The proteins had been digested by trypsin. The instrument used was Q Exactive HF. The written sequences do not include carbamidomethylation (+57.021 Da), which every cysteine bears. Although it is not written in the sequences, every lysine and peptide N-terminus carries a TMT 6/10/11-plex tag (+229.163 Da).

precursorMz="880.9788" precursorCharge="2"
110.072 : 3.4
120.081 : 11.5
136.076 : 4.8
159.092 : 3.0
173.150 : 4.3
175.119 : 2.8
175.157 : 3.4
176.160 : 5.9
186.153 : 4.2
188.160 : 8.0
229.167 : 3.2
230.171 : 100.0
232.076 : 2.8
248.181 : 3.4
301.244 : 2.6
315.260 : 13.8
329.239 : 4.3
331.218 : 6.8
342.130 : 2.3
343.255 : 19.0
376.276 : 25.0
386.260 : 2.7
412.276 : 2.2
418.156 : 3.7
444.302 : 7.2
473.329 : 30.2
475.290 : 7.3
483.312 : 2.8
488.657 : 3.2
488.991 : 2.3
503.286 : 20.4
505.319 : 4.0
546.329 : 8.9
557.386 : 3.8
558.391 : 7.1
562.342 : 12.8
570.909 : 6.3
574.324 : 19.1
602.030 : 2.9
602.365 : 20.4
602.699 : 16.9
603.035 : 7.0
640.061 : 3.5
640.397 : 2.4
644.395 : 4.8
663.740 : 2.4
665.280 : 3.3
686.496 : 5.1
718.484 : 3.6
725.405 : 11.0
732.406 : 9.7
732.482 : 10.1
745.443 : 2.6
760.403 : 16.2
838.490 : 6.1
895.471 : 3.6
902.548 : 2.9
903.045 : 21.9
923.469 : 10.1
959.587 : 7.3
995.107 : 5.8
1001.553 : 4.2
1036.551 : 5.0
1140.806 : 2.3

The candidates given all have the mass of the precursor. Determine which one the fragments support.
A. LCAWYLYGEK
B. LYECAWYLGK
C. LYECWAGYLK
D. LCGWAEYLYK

Chosen: A (LCAWYLYGEK). b and y ions with a match: 12 for A, 2 for B, 2 for C and 3 for D.

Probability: 99%
Peaks accounted for:
m/z 376.28: y1
m/z 505.32: y2
m/z 562.34: y3
m/z 725.41: y4
m/z 838.49: y5
m/z 1001.55: y6
m/z 343.26: b1
m/z 503.29: b2
m/z 574.32: b3
m/z 760.40: b4
m/z 923.47: b5
m/z 1036.55: b6
m/z 315.26: a1
m/z 475.29: a2
m/z 546.33: a3
m/z 732.41: a4
m/z 895.47: a5
m/z 418.16: internal CAW
m/z 136.08: imm Y
m/z 159.09: imm W
m/z 230.17: whole tag